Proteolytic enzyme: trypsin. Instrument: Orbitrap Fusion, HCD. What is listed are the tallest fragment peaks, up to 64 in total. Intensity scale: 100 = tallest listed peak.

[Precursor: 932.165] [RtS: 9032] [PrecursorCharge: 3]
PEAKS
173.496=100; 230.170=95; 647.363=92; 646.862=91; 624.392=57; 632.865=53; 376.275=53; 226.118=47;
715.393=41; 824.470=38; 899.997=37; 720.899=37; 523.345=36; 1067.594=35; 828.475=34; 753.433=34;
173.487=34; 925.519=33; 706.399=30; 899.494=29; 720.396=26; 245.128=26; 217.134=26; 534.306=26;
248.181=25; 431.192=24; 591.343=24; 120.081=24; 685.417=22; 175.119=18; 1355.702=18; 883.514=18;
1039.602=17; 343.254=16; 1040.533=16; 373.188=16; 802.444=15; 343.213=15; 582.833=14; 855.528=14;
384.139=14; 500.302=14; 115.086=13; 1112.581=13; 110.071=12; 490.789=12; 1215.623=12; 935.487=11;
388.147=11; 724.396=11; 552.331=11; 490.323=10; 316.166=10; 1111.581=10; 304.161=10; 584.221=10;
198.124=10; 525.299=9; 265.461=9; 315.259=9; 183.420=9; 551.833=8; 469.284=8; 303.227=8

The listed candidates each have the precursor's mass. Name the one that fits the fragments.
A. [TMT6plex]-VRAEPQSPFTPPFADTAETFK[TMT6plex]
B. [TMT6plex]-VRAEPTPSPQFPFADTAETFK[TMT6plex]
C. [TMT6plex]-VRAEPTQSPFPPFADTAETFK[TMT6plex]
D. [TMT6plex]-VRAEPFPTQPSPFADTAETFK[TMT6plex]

Pick B, [TMT6plex]-VRAEPTPSPQFPFADTAETFK[TMT6plex]. The b and y ions that match come to 13 for A, 18 for B, 14 for C and 13 for D.

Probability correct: 0.99
Ions assigned:
y1	376.275
y2	523.345
y3	624.392
y4	753.433
y5	824.470
y6	925.519
y8	1111.581
y10	1355.702
b4	685.417
b4++	343.213
b6	883.514
b7++	490.789
b8	1067.594
b8++	534.306
b9++	582.833
b10++	646.862
b11++	720.396
b15++	935.487
b8-H2O++	525.299
a6	855.528
a8	1039.602
int PFA	316.166
int PQF	373.188
int PFAD	431.192
Imm-F	120.081
cleaved tag	230.170
b10++ iso1	647.363
b11++ iso1	720.899
y8 iso1	1112.581
Likely co-fragmented peptide: [TMT6plex]-AAQSQLSQGDLVVAIDGVNTDTM[Oxidation]THLEAQNK[TMT6plex], 4+, precursor 932.99. Ions: b3 500.302, b5 715.393, b6 828.475, b10 1215.623